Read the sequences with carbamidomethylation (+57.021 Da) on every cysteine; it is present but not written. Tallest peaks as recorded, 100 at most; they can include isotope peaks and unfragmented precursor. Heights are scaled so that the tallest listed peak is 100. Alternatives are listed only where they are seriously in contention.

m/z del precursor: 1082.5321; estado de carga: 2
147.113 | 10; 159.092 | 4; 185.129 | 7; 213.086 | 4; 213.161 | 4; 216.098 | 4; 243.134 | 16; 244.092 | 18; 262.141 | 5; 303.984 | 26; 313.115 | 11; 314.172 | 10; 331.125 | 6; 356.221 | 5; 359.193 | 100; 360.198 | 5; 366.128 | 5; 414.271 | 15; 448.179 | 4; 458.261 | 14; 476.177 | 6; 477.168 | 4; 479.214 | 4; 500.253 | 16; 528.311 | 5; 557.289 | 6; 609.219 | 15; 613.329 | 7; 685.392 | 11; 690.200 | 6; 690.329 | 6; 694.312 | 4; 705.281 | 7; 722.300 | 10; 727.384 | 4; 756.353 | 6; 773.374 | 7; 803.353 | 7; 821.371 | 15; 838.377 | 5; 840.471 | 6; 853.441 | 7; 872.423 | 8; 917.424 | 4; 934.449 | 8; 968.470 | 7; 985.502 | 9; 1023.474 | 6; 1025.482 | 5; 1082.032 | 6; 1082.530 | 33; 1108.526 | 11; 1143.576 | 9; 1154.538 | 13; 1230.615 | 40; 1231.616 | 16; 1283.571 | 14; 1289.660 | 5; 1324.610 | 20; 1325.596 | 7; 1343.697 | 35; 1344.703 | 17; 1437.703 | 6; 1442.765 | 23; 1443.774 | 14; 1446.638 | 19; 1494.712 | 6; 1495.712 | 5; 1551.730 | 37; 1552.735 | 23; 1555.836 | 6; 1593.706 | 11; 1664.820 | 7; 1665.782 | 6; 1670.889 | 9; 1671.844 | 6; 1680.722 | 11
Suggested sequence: NESYDIVISNCAINLVPDK (prob. 99%)
Mods: only the fixed ones
Chemical formula: C93H150N24O33S
Calculated monoisotopic mass: 2163.0518 Da
Precursor mass error: -1.0 ppm
Cleavages seen: 14 of 18
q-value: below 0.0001
Protein match: Arsenite methyltransferase (AS3MT, A0A3Q1N140)
Position in protein: 146-164
Protein's organism: Bos taurus
Observed mass: 2163.050 Da
Labelled peaks:
| m/z | ion |
|---|---|
| 147.113 | y1 +K |
| 262.141 | y2 +D |
| 359.193 | y3 +P |
| 458.261 | y4 +V |
| 685.392 | y6 +NL |
| 1143.576 | y10 |
| 1230.615 | y11 +S |
| 1343.697 | y12 +I |
| 1442.765 | y13 +V |
| 1555.836 | y14 +I |
| 1670.889 | y15 +D |
| 244.092 | b2 +NE |
| 331.125 | b3 +S |
| 609.219 | b5 +YD |
| 722.300 | b6 +I |
| 821.371 | b7 +V |
| 934.449 | b8 +I |
| 1593.706 | b14 |
| 313.115 | b3-H2O |
| 476.177 | b4-H2O |
| 477.168 | b4-NH3 |
| 705.281 | b6-NH3 |
| 803.353 | b7-H2O |
| 917.424 | b8-NH3 |
| 216.098 | a2 |
| 1082.530 | parent++ |
| 185.129 | int AI |
| 213.086 | int PD |
| 213.161 | int IV |
| 366.128 | int SYD |
| 479.214 | int SYDI |
| 360.198 | y3 isotope |
| 1231.616 | y11 isotope |
| 1344.703 | y12 isotope |
| 1443.774 | y13 isotope |

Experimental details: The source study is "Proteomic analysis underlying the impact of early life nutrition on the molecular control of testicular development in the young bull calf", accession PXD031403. The analysed material came from Bos taurus. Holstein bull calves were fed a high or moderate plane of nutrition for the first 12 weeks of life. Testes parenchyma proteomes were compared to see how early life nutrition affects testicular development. Recorded for this sample: material: testes parenchyma. For digestion, trypsin was used. Spectra were recorded on Q Exactive using HCD fragmentation.